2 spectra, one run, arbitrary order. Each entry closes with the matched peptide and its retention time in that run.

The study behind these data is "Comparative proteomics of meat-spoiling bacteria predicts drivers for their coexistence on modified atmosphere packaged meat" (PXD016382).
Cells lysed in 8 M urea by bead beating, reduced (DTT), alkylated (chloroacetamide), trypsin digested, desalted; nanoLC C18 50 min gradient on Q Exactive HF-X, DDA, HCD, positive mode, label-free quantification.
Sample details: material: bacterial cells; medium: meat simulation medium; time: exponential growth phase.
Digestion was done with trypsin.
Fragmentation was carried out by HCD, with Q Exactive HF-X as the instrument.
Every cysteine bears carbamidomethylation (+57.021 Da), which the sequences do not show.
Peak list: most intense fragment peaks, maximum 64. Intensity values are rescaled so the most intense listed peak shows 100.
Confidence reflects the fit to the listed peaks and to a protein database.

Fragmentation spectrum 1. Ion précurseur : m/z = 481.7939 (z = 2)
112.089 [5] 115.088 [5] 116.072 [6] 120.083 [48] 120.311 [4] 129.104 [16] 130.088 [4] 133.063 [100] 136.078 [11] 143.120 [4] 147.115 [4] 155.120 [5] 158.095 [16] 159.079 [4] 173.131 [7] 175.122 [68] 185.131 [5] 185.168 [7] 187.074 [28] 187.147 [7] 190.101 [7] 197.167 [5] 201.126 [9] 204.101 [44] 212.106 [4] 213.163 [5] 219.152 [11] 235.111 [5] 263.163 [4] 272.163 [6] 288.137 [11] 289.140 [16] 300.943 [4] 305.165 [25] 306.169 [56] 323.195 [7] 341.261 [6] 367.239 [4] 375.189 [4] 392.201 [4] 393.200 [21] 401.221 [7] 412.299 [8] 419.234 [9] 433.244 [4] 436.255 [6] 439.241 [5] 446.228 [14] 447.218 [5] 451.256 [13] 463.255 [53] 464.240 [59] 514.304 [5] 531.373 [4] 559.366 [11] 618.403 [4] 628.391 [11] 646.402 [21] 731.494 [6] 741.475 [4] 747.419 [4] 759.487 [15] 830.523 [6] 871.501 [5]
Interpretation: KVLAFSIAN
Confidence: very strong, 99%
Other candidates: none
Labelled peaks: 133.063 [y1]; 204.101 [y2]; 341.261 [b3]; 412.299 [b4]; 559.366 [b5]; 646.402 [b6]; 759.487 [b7]; 830.523 [b8]; 187.074 [y2-NH3]; 628.391 [b6-H2O]; 741.475 [b7-H2O]; 531.373 [a5]; 618.403 [a6]; 731.494 [a7]; 272.163 [int(SIA)]; 419.234 [int(LAFS)]; 120.083 [F immonium]
RT (min): 47.9

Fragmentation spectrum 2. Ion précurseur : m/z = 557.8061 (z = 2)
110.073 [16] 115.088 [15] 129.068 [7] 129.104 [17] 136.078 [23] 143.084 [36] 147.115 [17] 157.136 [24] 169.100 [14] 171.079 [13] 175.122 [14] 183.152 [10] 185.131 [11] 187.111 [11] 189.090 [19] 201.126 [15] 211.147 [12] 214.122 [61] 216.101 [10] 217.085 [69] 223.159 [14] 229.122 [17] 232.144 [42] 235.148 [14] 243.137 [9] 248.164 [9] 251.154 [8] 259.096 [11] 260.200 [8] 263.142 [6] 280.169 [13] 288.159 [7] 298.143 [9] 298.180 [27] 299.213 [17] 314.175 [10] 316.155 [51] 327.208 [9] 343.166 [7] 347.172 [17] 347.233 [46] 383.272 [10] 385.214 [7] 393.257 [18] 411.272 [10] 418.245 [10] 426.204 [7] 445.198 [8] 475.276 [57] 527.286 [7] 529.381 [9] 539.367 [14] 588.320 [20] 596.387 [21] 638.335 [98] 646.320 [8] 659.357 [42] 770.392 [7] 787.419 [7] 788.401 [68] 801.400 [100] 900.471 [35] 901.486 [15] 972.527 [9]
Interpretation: AAAIEAIQN[+0.9840]GR
Confidence: very strong, 99%
Other candidates: none
Labelled peaks: 175.122 [y1]; 232.144 [y2]; 347.172 [y3]; 588.320 [y5]; 659.357 [y6]; 788.401 [y7]; 901.486 [y8]; 972.527 [y9]; 143.084 [b2]; 214.122 [b3]; 327.208 [b4]; 527.286 [b6]; 770.392 [y7-H2O]; 115.088 [a2]; 299.213 [a4]; 314.175 [int(AIE)]; 385.214 [int(AAIE)]
RT (min): 33.9